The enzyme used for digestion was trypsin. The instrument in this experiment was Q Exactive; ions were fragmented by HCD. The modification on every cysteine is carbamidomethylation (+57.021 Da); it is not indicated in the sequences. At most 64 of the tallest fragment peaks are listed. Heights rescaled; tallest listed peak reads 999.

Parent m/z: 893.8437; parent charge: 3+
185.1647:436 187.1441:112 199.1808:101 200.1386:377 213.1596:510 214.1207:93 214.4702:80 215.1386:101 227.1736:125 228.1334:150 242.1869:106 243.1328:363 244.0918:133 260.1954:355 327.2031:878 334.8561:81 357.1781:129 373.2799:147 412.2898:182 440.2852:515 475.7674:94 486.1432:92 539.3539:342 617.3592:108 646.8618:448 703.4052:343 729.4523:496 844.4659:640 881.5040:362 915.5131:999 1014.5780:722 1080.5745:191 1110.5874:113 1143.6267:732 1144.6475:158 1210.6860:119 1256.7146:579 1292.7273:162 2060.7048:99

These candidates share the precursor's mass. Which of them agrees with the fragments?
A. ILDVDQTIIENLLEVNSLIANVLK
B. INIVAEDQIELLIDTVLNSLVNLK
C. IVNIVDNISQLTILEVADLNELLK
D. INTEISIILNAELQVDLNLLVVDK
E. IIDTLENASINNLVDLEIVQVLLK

Option C, IVNIVDNISQLTILEVADLNELLK.

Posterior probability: 0.99
Explained peaks:
185.1647	a2
187.1441	y3^2+
199.1808	internal IL-CO
200.1386	internal NI-CO
213.1596	b2
215.1386	internal LT
227.1736	internal IL
228.1334	internal NI
242.1869	y2-H2O
243.1328	internal LE
244.0918	internal NE
260.1954	y2
327.2031	b3
357.1781	internal LNE
373.2799	y3
412.2898	a4
440.2852	b4
539.3539	b5
729.4523	y6
844.4659	y7
881.5040	b8
915.5131	y8
1014.5780	y9
1143.6267	y10
1256.7146	y11
1292.7273	b12-H2O